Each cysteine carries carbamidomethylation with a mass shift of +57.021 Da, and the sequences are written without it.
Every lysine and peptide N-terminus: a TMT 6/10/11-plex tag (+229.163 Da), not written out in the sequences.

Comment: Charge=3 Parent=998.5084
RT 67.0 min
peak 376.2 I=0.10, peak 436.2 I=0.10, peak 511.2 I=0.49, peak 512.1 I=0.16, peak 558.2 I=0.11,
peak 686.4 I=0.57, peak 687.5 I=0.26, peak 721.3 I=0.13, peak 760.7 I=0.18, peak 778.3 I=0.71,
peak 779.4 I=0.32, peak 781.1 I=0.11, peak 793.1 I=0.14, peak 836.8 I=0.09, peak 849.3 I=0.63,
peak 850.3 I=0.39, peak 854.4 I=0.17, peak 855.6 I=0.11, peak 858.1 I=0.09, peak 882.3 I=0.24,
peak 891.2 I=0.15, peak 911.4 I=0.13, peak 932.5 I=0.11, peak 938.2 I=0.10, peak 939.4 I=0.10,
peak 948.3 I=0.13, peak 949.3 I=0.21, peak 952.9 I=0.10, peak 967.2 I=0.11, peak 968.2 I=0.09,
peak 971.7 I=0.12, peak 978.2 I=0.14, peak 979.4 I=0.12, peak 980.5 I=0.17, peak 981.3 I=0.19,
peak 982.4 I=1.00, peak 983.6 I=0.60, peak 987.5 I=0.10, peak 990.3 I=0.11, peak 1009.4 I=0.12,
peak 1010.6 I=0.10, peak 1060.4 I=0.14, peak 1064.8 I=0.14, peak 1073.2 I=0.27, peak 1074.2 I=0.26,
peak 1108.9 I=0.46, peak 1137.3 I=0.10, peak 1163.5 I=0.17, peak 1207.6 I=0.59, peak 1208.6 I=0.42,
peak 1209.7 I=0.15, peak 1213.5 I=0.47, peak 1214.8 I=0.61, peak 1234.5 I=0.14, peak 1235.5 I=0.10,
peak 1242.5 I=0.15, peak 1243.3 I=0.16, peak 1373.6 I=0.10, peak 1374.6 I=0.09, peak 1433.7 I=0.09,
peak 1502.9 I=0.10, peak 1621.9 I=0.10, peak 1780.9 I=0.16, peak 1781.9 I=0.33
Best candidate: GSIAQPAGAPQPQSTCPPAVAGPLPTMY
How sure: 0.90
Molecular formula: C129[13C]4H210N33[15N]O40S2 | Intensity explained: 62% | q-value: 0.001 | Source protein: Neurogenic locus notch homolog protein 2 (NOTCH2, Q04721) | Taxon: Homo sapiens | Stretches of unproven order: G1-A4, P6-A7, P10-Q11, P12-S14, P17-A19, P23-L24, P25-Y28
Assigned peaks:
511.2  y(4)
512.1  y(4) isotope
558.2  b(4)
686.4  b(5)
687.5  b(5) isotope
721.3  y(6)
760.7  b(14)++
778.3  y(7)
779.4  y(7) isotope
849.3  y(8)
850.3  y(8) isotope
854.4  b(7)
891.2  b(16)++
911.4  b(8)
948.3  y(9)
982.4  b(9)
983.6  b(9) isotope
1073.2  b(20)++
1108.9  b(21)++
1137.3  b(22)++
1207.6  b(11)
1208.6  b(11) isotope
1213.5  y(12)
1242.5  b(24)++
1373.6  y(13)
1374.6  y(13) isotope
1780.9  b(16)

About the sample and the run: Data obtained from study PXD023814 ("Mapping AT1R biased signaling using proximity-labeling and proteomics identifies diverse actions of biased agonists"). Species of origin: Homo sapiens. Experimental condition: material: cells (streptavidin-enriched proximity-labeled proteins); genotype: doxycycline-inducible AT1R-APEX overexpression; extract: biotin-streptavidin enrichment; method: TMT multiplexed labeling, Orbitrap. Proteins were proteolysed with trypsin. Precursors were fragmented using CID. Fragment tolerance: 0.5 m/z.